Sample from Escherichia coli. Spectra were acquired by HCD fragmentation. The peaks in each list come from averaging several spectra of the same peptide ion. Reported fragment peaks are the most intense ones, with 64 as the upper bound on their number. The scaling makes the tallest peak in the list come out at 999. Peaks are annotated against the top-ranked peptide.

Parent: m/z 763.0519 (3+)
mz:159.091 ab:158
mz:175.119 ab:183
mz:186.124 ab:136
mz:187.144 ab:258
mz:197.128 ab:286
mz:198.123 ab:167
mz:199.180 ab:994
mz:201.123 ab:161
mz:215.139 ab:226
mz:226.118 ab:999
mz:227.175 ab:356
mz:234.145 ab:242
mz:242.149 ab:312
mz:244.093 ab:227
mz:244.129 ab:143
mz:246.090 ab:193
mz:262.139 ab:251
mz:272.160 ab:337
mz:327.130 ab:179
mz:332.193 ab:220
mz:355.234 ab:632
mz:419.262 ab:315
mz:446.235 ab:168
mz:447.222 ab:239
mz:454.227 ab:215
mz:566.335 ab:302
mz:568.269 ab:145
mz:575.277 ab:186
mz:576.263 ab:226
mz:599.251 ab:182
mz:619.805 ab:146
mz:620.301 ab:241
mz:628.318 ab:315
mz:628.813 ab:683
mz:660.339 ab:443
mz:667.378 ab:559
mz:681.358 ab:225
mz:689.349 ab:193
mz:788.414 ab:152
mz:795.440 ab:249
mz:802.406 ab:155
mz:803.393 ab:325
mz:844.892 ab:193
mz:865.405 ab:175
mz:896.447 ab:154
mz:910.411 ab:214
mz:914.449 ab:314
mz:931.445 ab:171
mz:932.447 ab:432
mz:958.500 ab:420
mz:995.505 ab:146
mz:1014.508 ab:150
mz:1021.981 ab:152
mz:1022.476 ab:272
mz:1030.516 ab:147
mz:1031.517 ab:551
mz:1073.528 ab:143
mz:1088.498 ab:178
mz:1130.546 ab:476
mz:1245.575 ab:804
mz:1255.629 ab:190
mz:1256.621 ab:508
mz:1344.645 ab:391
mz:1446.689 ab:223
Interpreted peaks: internal SGV-H2O at 226.118, internal SGV at 244.129, b3 at 272.160, y3 at 332.193, y4 at 447.222, internal PQVE at 454.227, internal PQVEN at 568.269, y5 at 576.263, y11-H2O²⁺ at 619.805, y11-NH3²⁺ at 620.301, b7-H2O at 628.318, y11²⁺ at 628.813, internal PQVENL at 681.358, y6 at 689.349, b9 at 788.414, y7 at 803.393, b11-H2O at 914.449, b12 at 1031.517
Proposed peptide: TGLLSSSAASGVPQVENLEN[+0.9840]KGQ - 0.75; alternatively TGLLSSSAASGVPQVEN[+0.9840]LENKGQ - 0.10; alternatively something else - 0.15
Same sequence; the site is what is uncertain.
From protein: Argininosuccinate synthase (argG, P0A6E4); Protein positions: 425-447; Organism: Escherichia coli